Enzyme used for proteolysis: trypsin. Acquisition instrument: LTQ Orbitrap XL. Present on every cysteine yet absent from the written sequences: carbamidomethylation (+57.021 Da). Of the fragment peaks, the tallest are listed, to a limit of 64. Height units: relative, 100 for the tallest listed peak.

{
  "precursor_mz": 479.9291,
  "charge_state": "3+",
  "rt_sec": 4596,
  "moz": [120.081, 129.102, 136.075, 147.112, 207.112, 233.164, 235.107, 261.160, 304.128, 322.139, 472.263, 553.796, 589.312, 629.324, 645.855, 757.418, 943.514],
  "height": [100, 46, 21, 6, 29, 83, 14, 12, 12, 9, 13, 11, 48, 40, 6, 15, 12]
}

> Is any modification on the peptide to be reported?
Nope.

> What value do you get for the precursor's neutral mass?
1436.765 Da, obtained as 3 × (m/z − 1.00728).

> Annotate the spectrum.
ion	m/z
y1 +K	147.112
y5	629.324
y6 +K	757.418
y8 +SV	943.514
y8^2	472.263
y9^2 +Y	553.796
y10^2 +A	589.312
y11^2 +I	645.855
b2 +FI	261.160
y1-18	129.102
a2	233.164
internal-AY-28	207.112
internal-AY	235.107
internal-AYS-18	304.128
internal-AYS	322.139
imm F	120.081
imm Y	136.075

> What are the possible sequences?
FIAYSVKPEQQK [near certain]